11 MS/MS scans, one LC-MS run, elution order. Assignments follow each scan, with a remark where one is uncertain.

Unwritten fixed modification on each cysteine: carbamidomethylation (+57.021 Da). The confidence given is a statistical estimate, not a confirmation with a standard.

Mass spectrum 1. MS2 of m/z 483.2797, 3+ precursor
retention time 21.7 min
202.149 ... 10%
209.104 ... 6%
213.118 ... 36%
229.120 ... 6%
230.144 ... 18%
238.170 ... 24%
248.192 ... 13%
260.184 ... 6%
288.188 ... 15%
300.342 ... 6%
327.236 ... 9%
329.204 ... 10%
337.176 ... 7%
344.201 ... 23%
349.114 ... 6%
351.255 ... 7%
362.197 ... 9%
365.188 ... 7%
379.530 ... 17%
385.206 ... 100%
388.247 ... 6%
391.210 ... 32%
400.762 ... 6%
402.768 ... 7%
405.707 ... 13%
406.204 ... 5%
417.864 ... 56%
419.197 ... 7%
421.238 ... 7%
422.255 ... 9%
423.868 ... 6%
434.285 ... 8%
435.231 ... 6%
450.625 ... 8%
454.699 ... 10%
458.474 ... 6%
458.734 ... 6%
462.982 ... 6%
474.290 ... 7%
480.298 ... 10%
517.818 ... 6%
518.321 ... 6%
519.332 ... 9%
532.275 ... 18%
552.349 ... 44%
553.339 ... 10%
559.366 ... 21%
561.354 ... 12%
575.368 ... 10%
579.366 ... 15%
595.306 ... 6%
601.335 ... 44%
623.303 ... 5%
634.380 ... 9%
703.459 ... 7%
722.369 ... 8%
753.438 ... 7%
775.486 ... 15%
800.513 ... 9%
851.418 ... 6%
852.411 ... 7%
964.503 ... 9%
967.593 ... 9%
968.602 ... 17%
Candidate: NK(+4)PR(+6)S(ph)PVVELSK(+4) - secure, 99%
Precursor error: +2.1 ppm; Explained intensity: 29%; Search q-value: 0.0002; Protein match: Beta-adrenergic receptor kinase 1 (GRK2, P25098); Residues whose order the peaks leave open: N1-K2, P3-S5, P6-V7, S11-K12
Peak annotations: 230.144 b2-17 | 238.170 y2 | 288.188 b5-98^2 | 337.176 b5^2 | 351.255 y3 | 388.247 y7^2 | 435.231 b7^2 | 450.625 precursor-98^3 | 480.298 y4 | 552.349 y10-98^2 | 561.354 y5-18 | 575.368 b5-98 | 579.366 y5 | 601.335 y10^2 | 623.303 internal PR(+6)S(ph)PV | 722.369 internal PR(+6)S(ph)PVV | 775.486 y7

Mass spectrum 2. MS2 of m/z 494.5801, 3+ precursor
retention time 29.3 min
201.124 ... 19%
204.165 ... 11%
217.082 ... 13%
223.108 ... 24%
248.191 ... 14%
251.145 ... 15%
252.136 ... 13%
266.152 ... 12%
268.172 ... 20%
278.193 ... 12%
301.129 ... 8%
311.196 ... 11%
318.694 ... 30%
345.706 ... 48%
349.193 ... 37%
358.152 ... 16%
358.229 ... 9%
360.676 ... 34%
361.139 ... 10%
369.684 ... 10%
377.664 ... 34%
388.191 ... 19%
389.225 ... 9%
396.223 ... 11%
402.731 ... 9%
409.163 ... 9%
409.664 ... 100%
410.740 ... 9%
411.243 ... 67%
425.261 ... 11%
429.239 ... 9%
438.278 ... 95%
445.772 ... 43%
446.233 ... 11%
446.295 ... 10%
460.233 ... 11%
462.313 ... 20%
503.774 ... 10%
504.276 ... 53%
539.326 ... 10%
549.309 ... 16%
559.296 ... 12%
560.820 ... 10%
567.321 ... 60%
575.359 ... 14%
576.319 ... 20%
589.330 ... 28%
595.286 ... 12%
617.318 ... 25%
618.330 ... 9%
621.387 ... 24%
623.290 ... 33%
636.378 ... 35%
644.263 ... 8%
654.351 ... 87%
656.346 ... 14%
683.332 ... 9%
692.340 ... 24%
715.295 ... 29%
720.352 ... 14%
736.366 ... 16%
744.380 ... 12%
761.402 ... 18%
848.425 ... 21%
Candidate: AK(+4)S(ph)TQDLSEGISR(+6) - favoured, 65% or AK(+4)ST(ph)QDLSEGISR(+6) - outside chance, 30%
Protein match: A-kinase anchor protein 5 (AKAP5, P24588)
Peak annotations under the best match: 204.165 b2 | 251.145 y2-17 | 268.172 y2 | 358.152 b6^2 | 438.278 y4 | 549.309 y5-18 | 567.321 y5 | 617.318 b6-98 | 654.351 y6 | 715.295 b6

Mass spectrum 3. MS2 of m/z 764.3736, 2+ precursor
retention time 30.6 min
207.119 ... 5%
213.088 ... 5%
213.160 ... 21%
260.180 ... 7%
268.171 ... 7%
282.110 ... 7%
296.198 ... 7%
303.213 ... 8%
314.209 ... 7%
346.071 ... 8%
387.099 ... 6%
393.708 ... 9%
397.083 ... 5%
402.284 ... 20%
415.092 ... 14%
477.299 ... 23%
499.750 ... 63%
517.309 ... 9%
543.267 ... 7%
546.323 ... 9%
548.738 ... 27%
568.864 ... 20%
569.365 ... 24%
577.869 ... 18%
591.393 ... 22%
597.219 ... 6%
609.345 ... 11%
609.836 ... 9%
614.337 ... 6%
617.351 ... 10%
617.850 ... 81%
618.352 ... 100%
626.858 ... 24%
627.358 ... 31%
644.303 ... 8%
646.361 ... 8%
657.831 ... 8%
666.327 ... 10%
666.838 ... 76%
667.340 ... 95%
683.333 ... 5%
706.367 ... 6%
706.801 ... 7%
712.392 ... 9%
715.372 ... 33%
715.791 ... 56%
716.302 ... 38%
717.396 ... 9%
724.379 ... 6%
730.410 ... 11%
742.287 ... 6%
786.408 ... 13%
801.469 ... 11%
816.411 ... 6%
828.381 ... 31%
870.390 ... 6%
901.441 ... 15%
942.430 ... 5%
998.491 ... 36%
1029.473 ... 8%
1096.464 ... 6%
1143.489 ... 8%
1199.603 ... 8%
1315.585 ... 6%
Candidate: VLTANSNPSS(ph)PSAAK(+4) - probable, 95%
Precursor error: +3.1 ppm; Explained intensity: 15%; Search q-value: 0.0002; Protein match: MRG/MORF4L-binding protein (MRGBP, Q9NV56); Residues whose order the peaks leave open: V1-L2, P8-S9, P11-K15
Peak annotations: 213.160 b2 | 296.198 b3-18 | 314.209 b3 | 477.299 y5 | 546.323 y6-98 | 644.303 y6 | 683.333 b7-17 | 715.372 precursor-98^2 | 730.410 y8-98 | 828.381 y8 | 942.430 y9 | 1029.473 y10 | 1143.489 y11 | 1315.585 y13

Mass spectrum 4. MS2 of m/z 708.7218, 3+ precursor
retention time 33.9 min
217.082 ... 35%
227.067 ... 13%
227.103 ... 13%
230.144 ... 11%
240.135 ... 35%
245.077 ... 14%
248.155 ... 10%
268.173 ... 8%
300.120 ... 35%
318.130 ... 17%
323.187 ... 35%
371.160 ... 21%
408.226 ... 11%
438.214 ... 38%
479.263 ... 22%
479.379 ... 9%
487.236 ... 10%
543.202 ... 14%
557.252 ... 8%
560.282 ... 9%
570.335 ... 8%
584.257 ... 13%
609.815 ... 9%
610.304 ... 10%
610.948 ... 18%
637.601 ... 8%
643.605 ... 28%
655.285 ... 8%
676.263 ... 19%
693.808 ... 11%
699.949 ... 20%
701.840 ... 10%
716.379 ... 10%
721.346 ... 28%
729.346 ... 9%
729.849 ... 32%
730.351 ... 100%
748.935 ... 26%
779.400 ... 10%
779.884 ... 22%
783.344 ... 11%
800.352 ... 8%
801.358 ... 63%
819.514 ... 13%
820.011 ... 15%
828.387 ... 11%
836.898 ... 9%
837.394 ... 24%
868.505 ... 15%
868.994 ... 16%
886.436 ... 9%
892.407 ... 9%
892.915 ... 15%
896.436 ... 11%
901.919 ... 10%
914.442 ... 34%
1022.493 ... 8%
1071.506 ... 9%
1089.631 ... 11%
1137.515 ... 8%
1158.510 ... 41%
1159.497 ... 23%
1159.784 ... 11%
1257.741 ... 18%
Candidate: SETAPAAPAAPAPAEK(+4)T(ph)PVK(+4)K(+4) - probable, 90%
Precursor error: +0.9 ppm; Explained intensity: 21%; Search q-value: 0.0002; Protein match: Histone H1.4 (H1-4, P10412); Residues whose order the peaks leave open: S1-E2, P5-A6, P8-A10, P11-A12, P13-T17, P18-K21
Peak annotations: 217.082 b2 | 300.120 b3-18 | 318.130 b3 | 371.160 b4-18 | 479.379 y4 | 557.252 b6 | 699.949 y14-98^2 | 748.935 y14^2 | 819.514 y17-98^2 | 820.011 y17-98^2 iso1 | 868.505 y17^2 | 1089.631 y9 | 1257.741 y11

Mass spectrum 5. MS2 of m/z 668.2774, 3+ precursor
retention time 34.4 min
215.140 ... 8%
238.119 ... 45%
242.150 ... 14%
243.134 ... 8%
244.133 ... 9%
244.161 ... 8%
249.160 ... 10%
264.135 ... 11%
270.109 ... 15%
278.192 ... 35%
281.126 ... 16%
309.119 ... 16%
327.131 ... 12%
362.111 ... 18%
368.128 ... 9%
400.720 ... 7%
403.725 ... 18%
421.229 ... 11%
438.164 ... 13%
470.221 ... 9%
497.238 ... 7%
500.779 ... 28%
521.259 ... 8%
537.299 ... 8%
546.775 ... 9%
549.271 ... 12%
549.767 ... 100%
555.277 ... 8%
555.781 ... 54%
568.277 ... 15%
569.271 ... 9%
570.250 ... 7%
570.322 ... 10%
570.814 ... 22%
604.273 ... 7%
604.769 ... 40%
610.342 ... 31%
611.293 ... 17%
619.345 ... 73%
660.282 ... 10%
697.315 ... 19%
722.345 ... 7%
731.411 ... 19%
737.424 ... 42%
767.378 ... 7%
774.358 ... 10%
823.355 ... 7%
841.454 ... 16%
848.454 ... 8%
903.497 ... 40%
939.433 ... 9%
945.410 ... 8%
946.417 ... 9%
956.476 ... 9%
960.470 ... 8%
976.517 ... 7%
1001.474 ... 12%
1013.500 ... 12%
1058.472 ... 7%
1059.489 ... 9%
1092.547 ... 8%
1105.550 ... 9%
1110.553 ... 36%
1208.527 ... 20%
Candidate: AGLES(ph)GAEPGDGDS(ph)DTTK(+4)K(+4) - uncertain, 50% or AGLES(ph)GAEPGDGDSDT(ph)TK(+4)K(+4) - outside chance, 20% or AGLES(ph)GAEPGDGDSDTT(ph)K(+4)K(+4) - outside chance, 20%
Protein match: H/ACA ribonucleoprotein complex subunit DKC1 (DKC1, O60832)
Peak annotations under the best match: 242.150 b3 | 270.109 internal PGD | 327.131 internal PGDG | 421.229 y8-98^2 | 470.221 y8^2 | 497.238 b6-98 | 555.781 y11-98^2 | 568.277 b7-98 | 604.769 y11^2 | 660.282 y12-18^2 | 697.315 b8-98 | 767.378 y6 | 841.454 y8-98 | 939.433 y8 | 956.476 y9-98 | 1013.500 y10-98 | 1110.553 y11-98 | 1208.527 y11

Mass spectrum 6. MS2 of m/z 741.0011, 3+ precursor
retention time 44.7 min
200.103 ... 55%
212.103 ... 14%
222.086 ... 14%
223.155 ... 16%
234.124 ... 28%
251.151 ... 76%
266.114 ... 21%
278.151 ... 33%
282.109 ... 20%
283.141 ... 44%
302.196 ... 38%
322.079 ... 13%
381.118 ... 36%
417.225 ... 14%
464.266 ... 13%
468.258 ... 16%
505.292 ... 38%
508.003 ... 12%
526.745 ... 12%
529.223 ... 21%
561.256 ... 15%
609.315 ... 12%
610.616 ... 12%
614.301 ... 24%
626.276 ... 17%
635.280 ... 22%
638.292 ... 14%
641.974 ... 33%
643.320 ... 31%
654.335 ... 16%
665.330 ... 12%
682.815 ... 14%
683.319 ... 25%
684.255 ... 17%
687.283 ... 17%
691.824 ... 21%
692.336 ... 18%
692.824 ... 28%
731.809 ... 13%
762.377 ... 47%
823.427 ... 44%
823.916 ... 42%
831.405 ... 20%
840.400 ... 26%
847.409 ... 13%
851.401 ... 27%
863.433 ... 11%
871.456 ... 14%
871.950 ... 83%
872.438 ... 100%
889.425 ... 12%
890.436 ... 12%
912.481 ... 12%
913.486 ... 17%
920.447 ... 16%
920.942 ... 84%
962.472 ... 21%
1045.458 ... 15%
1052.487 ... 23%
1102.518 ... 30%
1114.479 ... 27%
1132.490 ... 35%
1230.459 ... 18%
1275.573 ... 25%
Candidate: AQT(ph)PPGPSLSGSK(+4)S(ph)PCPQEK(+4) - favoured, 65% or AQT(ph)PPGPSLS(ph)GSK(+4)SPCPQEK(+4) - outside chance, 10% or AQT(ph)PPGPS(ph)LSGSK(+4)SPCPQEK(+4) - outside chance, 5% or AQT(ph)PPGPSLSGS(ph)K(+4)SPCPQEK(+4) - outside chance, 5%
Protein match: Serine/arginine repetitive matrix protein 2 (SRRM2, Q9UQ35)
Peak annotations under the best match: 200.103 b2 | 283.141 b3-98 | 381.118 b3 | 505.292 y4 | 614.301 y17^3 | 665.330 y5 | 762.377 y6 | 823.427 y16-98^2 | 831.405 y7-98 | 871.950 y17-98^2 | 920.942 y17^2

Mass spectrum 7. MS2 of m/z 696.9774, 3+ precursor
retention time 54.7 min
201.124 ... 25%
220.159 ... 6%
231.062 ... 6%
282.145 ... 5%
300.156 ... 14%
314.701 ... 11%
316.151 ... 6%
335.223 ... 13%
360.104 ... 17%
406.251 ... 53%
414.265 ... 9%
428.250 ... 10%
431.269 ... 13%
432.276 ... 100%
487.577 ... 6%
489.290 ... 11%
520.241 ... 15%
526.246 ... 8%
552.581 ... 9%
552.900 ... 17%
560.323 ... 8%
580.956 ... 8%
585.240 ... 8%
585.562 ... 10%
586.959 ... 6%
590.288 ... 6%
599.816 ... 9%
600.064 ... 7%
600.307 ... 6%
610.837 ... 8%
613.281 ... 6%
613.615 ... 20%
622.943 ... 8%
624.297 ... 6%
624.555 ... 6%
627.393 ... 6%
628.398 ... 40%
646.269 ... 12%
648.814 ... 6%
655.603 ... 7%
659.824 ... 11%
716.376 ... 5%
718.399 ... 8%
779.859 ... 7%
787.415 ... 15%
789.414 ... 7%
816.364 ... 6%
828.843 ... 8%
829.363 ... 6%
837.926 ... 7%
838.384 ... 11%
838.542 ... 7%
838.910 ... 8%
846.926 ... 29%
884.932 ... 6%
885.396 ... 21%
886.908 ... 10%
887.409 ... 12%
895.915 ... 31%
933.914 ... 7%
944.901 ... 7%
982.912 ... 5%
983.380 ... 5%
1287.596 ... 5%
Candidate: SIDDEITEAK(+4)S(ph)GTAT(ph)PQR(+6) - probable, 95%
Precursor error: +2.2 ppm; Explained intensity: 24%; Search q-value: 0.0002; Protein match: 5'-AMP-activated protein kinase catalytic subunit alpha-1 (PRKAA1, Q13131); Residues whose order the peaks leave open: S1-I2, D4-K10, G12-T15, P16-R18
Peak annotations: 201.124 b2 | 316.151 b3 | 360.104 internal DDE | 406.251 y3 | 489.290 y4-98 | 560.323 y5-98 | 659.824 y12-98^2 | 718.399 y7-98 | 816.364 y7 | 895.915 y16-98^2 | 944.901 y16^2 | 983.380 y8

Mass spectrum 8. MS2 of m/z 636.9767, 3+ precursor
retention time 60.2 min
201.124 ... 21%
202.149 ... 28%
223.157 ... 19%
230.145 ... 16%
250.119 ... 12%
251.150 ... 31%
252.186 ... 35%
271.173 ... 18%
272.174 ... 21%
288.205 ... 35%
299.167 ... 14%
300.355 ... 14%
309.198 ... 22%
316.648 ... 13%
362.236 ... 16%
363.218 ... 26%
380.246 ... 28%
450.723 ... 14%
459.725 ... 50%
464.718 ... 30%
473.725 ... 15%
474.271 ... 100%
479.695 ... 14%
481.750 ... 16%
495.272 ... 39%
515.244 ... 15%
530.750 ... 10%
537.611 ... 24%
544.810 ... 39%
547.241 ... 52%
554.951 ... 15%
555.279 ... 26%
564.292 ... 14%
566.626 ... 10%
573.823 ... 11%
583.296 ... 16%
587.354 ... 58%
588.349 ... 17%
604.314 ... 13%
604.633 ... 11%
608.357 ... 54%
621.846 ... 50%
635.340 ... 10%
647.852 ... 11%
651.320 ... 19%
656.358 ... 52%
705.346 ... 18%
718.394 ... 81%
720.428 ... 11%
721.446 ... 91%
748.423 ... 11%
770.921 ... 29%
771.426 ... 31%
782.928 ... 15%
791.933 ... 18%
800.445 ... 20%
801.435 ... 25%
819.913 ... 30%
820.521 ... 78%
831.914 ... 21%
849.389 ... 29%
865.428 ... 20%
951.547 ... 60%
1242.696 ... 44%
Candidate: ISS(ph)K(+4)S(ph)PGHMVILDQTK(+4) - favoured, 70% or IS(ph)SK(+4)S(ph)PGHMVILDQTK(+4) - outside chance, 25%
Protein match: SAFB-like transcription modulator (SLTM, Q9NWH9)
Peak annotations under the best match: 201.124 b2 | 252.186 y2 | 362.236 y3-18 | 363.218 y3-17 | 380.246 y3 | 479.695 b8^2 | 495.272 y4 | 544.810 y9^2 | 604.314 precursor-98^3 | 608.357 y5 | 621.846 y11^2 | 635.340 internal PGHMVI | 656.358 y12-98^2 | 705.346 y12^2 | 721.446 y6 | 951.547 y8 | 1242.696 y11

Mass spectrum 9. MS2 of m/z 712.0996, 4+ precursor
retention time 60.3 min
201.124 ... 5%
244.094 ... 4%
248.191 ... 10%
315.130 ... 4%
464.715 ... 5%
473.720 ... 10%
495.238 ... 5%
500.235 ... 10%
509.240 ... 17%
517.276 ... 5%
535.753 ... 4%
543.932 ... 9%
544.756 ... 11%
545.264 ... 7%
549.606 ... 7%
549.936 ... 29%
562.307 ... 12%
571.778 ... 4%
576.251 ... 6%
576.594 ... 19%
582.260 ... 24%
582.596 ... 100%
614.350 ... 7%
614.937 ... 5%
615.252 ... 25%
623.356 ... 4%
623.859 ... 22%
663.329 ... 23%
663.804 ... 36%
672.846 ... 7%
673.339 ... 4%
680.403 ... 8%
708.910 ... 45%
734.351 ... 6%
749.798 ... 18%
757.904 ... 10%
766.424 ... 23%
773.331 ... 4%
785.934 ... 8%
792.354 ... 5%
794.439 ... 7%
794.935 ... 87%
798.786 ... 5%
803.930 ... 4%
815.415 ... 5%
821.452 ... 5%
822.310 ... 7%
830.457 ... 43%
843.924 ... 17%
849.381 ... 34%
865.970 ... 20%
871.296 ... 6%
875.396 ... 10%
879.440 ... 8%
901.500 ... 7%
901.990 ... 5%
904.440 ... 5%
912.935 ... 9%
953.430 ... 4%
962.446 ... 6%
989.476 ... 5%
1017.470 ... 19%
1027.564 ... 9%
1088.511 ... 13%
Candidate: DGGGVR(+6)DEGPAAAGDGLGR(+6)PLGPTPSQS(ph)R(+6) - uncertain, 45% or DGGGVR(+6)DEGPAAAGDGLGR(+6)PLGPTPS(ph)QSR(+6) - outside chance, 30% or DGGGVR(+6)DEGPAAAGDGLGR(+6)PLGPT(ph)PSQSR(+6) - outside chance, 10%
Protein match: Solute carrier family 12 member 2 (SLC12A2, P55011)
Peak annotations under the best match: 244.094 internal AGD | 315.130 internal AAGD | 464.715 b10-18^2 | 473.720 b10^2 | 500.235 b11-18^2 | 509.240 b11^2 | 535.753 b12-18^2 | 544.756 b12^2 | 562.307 y5-98 | 623.859 y12-98^2 | 663.329 b22^3 | 672.846 y12^2 | 680.403 y13-98^2 | 708.910 y14-98^2 | 757.904 y14^2 | 766.424 y15-98^2 | 792.354 b8 | 794.935 y16-98^2 | 815.415 y15^2 | 830.457 y17-98^2 | 843.924 y16^2 | 849.381 b9 | 865.970 y18-98^2 | 879.440 y17^2 | 901.500 y19-98^2 | 989.476 a11 | 1017.470 b11 | 1027.564 y10-98 | 1088.511 b12

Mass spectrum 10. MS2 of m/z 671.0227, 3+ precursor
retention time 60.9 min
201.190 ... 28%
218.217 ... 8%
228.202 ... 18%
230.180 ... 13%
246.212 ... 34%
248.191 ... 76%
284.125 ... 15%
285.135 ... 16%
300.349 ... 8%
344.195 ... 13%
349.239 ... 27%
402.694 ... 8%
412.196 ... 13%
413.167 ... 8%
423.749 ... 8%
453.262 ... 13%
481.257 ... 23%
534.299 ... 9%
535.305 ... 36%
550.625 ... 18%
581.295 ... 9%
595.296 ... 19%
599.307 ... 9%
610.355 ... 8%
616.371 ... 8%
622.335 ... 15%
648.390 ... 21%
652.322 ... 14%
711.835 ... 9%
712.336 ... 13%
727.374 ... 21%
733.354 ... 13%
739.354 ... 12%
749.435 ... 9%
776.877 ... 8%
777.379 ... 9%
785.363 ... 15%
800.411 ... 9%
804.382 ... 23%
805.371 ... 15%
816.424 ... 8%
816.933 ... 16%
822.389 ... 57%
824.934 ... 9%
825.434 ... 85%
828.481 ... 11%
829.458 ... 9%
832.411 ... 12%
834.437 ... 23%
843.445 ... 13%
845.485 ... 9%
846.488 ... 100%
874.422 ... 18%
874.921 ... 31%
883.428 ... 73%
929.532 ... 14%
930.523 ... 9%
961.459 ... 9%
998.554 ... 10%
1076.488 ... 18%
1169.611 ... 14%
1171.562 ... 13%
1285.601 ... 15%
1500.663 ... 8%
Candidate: K(+4)IPVFHNGST(ph)PTLGETPK(+4) - uncertain, 60% or K(+4)IPVFHNGS(ph)TPTLGETPK(+4) - uncertain, 40%
Protein match: Sodium bicarbonate cotransporter 3 (SLC4A7, Q9Y6M7)
Peak annotations under the best match: 218.217 a2 | 228.202 b2-18 | 230.180 y2-18 | 246.212 b2 | 248.191 y2 | 285.135 internal FH | 344.195 internal PVF | 349.239 y3 | 423.749 y8^2 | 481.257 internal PVFH | 534.299 b10-98^2 | 535.305 y5 | 599.307 internal PTLGET | 648.390 y6 | 652.322 internal PVFHNG | 711.835 y13^2 | 712.336 y13^2 iso1 | 749.435 y7 | 785.363 y14^2 | 828.481 y8-18 | 829.458 y8-17 | 834.437 y16-98^2 | 846.488 y8 | 874.422 y16-18^2 | 874.921 y16-17^2 | 883.428 y16^2 | 929.532 y9-98 | 1171.562 y11 | 1285.601 y12

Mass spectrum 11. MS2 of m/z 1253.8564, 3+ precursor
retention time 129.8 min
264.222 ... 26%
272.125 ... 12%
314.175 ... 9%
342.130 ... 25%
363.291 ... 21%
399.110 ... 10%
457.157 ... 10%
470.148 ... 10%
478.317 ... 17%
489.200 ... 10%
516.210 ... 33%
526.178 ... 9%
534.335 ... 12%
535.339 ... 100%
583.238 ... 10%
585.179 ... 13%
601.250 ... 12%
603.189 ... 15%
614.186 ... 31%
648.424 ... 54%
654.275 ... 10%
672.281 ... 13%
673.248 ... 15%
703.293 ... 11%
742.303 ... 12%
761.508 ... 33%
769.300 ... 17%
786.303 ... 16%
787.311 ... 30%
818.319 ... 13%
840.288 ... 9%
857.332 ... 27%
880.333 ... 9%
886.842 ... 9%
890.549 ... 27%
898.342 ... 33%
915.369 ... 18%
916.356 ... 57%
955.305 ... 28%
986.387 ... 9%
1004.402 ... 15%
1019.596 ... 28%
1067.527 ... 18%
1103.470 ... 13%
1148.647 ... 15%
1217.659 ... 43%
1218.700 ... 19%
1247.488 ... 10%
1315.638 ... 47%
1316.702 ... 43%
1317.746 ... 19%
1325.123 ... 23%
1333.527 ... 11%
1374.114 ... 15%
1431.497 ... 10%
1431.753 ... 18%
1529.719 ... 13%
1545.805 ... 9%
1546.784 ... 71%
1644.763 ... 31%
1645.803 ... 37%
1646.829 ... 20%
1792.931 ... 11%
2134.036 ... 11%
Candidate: ALENGDADEPSFS(ph)DPEDFVDDVS(ph)EEELLGDVLK(+4) - uncertain, 50% or ALENGDADEPS(ph)FSDPEDFVDDVS(ph)EEELLGDVLK(+4) - uncertain, 45%
Protein match: Eukaryotic translation initiation factor 3 subunit B (EIF3B, P55884)
Peak annotations under the best match: 264.222 y2 | 272.125 internal GDV | 314.175 b3 | 342.130 internal DEP | 363.291 y3 | 457.157 internal DPED | 478.317 y4 | 489.200 internal PEDF | 535.339 y5 | 583.238 b6-17 | 614.186 internal PSFS(ph)D | 648.424 y6 | 654.275 b7-17 | 703.293 internal PEDFVD | 761.508 y7 | 769.300 b8-17 | 890.549 y8 | 898.342 b9-17 | 915.369 b9 | 1019.596 y9 | 1067.527 y19-98^2 | 1148.647 y10 | 1217.659 y11-98 | 1315.638 y11 | 1374.114 y24-98^2 | 1431.753 y13-98 | 1529.719 y13 | 1546.784 y14-98 | 1644.763 y14 | 1792.931 y16-98 | 2134.036 y19-98

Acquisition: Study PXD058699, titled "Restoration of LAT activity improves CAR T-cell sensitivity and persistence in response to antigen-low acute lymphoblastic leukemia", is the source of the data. This one is from Homo sapiens. Conditions of this sample: strain: Jurkat (CD22BBz CAR clone) co-incubated with NALM6; material: cells; time: 15 min co-incubation; extract: phosphopeptides (TiO2 and Fe-NTA enrichment); fraction: high pH fraction 6. Proteolysis: trypsin. Acquisition: HCD on Q Exactive HF-X.